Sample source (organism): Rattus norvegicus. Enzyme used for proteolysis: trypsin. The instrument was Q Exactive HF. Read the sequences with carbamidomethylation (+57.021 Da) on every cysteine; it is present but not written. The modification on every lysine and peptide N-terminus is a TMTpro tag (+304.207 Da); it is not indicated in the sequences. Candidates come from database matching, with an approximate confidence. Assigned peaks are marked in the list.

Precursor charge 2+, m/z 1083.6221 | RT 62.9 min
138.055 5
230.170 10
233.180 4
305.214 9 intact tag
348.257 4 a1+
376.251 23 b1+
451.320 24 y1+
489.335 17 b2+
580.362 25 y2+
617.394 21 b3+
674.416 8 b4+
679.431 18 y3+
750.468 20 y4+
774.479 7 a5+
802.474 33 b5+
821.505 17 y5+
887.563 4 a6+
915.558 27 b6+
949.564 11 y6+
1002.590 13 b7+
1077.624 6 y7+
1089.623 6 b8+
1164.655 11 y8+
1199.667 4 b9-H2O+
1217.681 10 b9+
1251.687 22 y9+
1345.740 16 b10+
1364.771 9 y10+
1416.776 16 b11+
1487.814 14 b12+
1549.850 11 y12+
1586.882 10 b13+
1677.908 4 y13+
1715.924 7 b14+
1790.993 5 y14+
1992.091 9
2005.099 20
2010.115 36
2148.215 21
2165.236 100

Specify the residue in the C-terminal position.
Residue: lysine (K).

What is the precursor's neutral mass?
(m/z − 1.00728) × 2 = 2165.230 Da.

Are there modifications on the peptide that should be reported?
No modifications to list.

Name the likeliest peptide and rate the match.
ALQGQISSQQAAVEK
Probability: 99%
Not ruled out: -

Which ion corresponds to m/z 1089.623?
Assignment for m/z 1089.623: b8+, i.e. the first 8 residues (ALQGQISS), charge 1+.

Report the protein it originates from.
Dystonin (Dst, A0A8I5ZQD4), residues 4184 to 4198; it is shared, with other genes numbering 1.